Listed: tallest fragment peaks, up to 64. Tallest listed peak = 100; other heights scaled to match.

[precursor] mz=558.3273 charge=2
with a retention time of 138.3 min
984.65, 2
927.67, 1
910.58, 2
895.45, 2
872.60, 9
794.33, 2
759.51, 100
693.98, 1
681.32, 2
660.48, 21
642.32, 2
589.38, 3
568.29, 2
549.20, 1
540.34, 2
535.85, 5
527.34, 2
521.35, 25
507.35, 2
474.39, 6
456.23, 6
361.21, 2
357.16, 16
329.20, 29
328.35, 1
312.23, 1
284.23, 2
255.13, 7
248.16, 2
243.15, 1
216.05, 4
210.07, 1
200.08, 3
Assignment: [Carbamidomethyl]-WLVADLLTK
Certainty: probable, 90%
Formula: C53H86N12O14 | Calculated monoisotopic mass: 1114.6386 Da | Mass error: +1.3 ppm | Source protein: Protein/nucleic acid deglycase HchA (hchA, A6QEK3)
Marked peaks:
y2 +TK	248.16
y4 +LL	474.39
y5 +D	589.38
y6 +A	660.48
y7 +V	759.51
y8 +L	872.60
b2 +[Carbamidomethyl]-WL	357.16
b3 +V	456.23
b4 +A	527.34
b5 +D	642.32
a1	216.05
a2	329.20

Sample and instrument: Species: Staphylococcus aureus subsp. aureus str. Newman. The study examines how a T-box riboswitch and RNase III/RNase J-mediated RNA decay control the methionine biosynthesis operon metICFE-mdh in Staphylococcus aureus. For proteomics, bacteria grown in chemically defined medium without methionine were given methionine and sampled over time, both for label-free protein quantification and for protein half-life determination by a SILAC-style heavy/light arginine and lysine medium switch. Digestion was done with trypsin. Dissociation method: CID. Expect fragment mass errors of up to 0.5 m/z.